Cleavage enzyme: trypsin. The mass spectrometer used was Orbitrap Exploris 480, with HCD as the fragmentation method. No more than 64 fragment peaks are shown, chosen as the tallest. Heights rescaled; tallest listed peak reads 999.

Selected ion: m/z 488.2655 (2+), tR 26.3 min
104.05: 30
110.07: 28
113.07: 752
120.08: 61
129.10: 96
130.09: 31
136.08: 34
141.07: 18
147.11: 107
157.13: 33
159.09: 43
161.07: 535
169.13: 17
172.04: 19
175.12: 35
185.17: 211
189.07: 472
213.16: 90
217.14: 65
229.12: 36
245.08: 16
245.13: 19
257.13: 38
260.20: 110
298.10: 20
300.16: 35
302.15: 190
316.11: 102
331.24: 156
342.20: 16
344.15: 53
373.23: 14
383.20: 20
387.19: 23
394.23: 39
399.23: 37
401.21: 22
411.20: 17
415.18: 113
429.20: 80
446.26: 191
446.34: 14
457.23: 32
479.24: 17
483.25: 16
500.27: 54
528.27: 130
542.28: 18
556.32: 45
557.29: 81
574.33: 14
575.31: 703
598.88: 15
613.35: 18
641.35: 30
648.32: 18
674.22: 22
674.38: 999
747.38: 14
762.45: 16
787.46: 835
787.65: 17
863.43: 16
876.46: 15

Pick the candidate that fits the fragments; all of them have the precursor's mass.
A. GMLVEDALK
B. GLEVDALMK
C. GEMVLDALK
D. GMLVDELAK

A (GMLVEDALK).

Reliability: 0.99
Peaks accounted for: {"147.11": "y1 +K", "260.20": "y2 +L", "331.24": "y3 +A", "446.26": "y4 +D", "575.31": "y5 +E", "674.38": "y6 +V", "787.46": "y7 +L", "394.23": "y7^2", "189.07": "b2 +GM", "302.15": "b3 +L", "129.10": "y1-H2O", "130.09": "y1-NH3", "557.29": "y5-H2O", "161.07": "a2", "185.17": "internal LV-CO", "213.16": "internal LV", "217.14": "internal ML-CO", "229.12": "internal VE", "245.08": "internal ED", "245.13": "internal ML", "298.10": "internal EDA-H2O", "300.16": "internal DAL", "316.11": "internal EDA", "342.20": "internal LVE", "344.15": "internal VED", "415.18": "internal VEDA", "429.20": "internal EDAL", "457.23": "internal LVED", "104.05": "imm M"}